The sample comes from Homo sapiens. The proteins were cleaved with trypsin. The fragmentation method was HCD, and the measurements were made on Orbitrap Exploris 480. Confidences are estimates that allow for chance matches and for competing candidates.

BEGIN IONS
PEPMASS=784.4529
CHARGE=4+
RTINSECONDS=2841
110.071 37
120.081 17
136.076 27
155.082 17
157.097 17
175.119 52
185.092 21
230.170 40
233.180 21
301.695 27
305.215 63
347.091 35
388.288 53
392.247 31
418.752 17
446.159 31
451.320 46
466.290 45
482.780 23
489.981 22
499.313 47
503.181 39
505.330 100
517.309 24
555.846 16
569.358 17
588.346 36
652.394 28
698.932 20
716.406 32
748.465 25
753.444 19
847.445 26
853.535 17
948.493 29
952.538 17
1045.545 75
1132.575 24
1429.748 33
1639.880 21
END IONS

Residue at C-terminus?
Arginine, symbol R.

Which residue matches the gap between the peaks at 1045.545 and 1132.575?
Gap: 87.030 | Match: serine (S) | Residue mass: 87.032

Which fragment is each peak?
110.071: immonium H | 157.097: int. PS-CO | 175.119: y1 | 185.092: int. PS | 305.215: cleaved tag | 392.247: b1 | 418.752: b5^2+ | 466.290: b7^3+ | 482.780: b6^2+ | 499.313: b8^3+ | 505.330: b2 | 517.309: y5 | 569.358: b10^3+ | 588.346: y6 | 698.932: b7^2+ | 716.406: y7 | 748.465: b8^2+ | 847.445: y8 | 853.535: b10^2+ | 948.493: y9 | 1045.545: y10 | 1132.575: y11 | 1429.748: y14 | 1639.880: y16

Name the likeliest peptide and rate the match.
1. (+304.21)-SLPPHQK(+304.21)VPLPSLSPTMQAGTIAR | 99%